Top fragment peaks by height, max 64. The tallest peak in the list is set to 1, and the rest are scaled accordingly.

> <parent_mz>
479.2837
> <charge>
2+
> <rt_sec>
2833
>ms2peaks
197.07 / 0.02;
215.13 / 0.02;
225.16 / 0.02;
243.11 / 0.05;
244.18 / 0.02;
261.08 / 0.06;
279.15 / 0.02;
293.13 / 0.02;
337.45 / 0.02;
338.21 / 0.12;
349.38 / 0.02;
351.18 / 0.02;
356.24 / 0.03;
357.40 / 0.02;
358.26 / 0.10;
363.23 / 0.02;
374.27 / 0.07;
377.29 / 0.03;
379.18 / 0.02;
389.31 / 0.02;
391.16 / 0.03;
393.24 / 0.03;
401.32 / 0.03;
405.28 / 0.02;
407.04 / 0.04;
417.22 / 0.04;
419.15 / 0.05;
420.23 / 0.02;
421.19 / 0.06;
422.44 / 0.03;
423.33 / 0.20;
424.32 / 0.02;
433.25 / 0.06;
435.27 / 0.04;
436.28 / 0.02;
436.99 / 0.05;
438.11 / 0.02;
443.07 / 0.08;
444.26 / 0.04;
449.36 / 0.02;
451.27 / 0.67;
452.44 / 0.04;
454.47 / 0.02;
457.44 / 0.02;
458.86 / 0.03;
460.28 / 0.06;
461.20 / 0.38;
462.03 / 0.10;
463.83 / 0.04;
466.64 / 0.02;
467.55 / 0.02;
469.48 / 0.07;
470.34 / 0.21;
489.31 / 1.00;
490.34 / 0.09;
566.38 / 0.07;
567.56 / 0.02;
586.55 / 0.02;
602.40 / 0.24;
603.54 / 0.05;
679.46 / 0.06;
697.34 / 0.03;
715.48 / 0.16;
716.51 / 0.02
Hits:
#1 ELLIDINK (0.99)
Elemental formula: C43H76N10O14
Calculated mass: 956.5542 Da
Precursor mass error: -1.5 ppm
Intensity explained: 60%
Bonds covered: 4 of 7
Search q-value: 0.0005
Precursor neutral mass: 956.553 Da
Identified fragments: 215.13 -> a2, 338.21 -> b3-H2O, 358.26 -> y6++, 374.27 -> y3, 451.27 -> b4-H2O, 452.44 -> b4-H2O M+1, 469.48 -> b4, 470.34 -> precursor-H2O++, 489.31 -> y4, 490.34 -> y4 M+1, 566.38 -> b5-H2O, 567.56 -> b5-H2O M+1, 602.40 -> y5, 603.54 -> y5 M+1, 679.46 -> b6-H2O, 715.48 -> y6, 716.51 -> y6 M+1

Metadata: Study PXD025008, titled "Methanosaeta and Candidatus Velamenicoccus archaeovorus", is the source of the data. The sample: run type: fraction series; organism: Methanosaeta and Candidatus Velamenicoccus archaeovorus (enrichment culture); material: cells; medium: methanogenic medium with limonene as carbon source; fraction: gel slice 02. The protease here was trypsin. Peptides were fragmented with CID and the spectra were recorded on LTQ Orbitrap Velos. Fragment m/z values are accurate only to about 0.5.